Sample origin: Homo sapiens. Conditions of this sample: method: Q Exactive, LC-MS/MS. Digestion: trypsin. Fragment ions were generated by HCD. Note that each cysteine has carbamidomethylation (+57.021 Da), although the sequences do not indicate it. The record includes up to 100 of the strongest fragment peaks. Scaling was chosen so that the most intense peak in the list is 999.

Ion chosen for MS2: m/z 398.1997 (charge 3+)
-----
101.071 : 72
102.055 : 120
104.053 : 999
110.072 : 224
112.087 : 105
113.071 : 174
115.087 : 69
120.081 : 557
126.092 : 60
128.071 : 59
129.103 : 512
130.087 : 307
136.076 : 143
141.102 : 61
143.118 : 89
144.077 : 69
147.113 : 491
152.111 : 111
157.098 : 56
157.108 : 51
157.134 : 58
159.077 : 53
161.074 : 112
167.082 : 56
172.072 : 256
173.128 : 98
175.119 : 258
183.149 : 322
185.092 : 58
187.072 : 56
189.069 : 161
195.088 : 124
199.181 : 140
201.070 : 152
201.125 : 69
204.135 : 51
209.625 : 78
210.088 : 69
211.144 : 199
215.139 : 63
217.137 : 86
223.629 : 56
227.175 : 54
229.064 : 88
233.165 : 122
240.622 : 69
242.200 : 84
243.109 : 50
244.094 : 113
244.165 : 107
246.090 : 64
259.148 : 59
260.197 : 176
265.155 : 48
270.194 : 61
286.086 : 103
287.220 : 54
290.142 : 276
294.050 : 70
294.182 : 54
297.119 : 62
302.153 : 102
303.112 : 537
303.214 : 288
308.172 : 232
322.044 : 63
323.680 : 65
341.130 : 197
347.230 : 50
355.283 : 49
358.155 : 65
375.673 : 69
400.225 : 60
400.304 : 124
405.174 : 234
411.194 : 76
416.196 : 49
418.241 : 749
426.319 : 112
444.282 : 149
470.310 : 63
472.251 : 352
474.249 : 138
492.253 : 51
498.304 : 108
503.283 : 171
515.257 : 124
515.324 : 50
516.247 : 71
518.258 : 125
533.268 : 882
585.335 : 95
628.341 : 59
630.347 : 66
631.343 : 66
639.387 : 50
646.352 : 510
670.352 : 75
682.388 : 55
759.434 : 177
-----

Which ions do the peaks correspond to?
147.113 [y1 +K]; 303.214 [y2 +R]; 152.111 [y2^2]; 418.241 [y3 +D]; 209.625 [y3^2]; 533.268 [y4 +N[Deamidated]]; 646.352 [y5 +L]; 323.680 [y5^2]; 759.434 [y6 +L]; 474.249 [y8^2 +GM]; 246.090 [b2 +MN]; 303.112 [b3 +G]; 129.103 [y1-18]; 130.087 [y1-17]; 515.257 [y4-18]; 516.247 [y4-17]; 628.341 [y5-18]; 229.064 [b2-17]; 286.086 [b3-17]; 302.153 [internal GML]; 416.196 [internal NGML]; 104.053 [imm(M)]; 112.087 [imm(R-17)]

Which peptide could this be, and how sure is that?
- MNGMLLN[Deamidated]DRK (0.99)

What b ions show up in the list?
b2 and b3.

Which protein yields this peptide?
Polyadenylate-binding protein 1 (PABPC1, P11940), residues 158 to 167 (shared; other genes: 2).

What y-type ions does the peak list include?
y1, y2, y3, y4, y5, y6 and y8.

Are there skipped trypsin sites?
missed=1; after R9.